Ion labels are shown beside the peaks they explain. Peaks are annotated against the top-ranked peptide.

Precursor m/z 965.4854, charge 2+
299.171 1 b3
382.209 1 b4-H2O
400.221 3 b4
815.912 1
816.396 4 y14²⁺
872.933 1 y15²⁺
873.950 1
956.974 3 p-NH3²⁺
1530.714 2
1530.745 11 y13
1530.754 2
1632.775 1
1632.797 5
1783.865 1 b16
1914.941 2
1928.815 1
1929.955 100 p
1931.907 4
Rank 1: NAITPNGDNMNDKWIVK, 90%
Modifications: none; Calculated mass: 1928.9414 Da; Precursor mass error: +7.7 ppm; Matched intensity: 87%; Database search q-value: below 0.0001; Species: Chryseobacterium nematophagum; Precursor neutral mass: 1928.956 Da; Order not fixed by the main ion series: N1-A2, P5-V16

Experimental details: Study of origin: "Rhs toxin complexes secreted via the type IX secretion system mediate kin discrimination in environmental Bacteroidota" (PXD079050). In terms of species, the sample is from Chryseobacterium nematophagum. Recorded for this sample: material: culture supernatant (secreted proteins); genotype: wild type; time: overnight culture; extract: TCA precipitation. Peptides were produced with trypsin as the protease. Instrument for these spectra: timsTOF HT.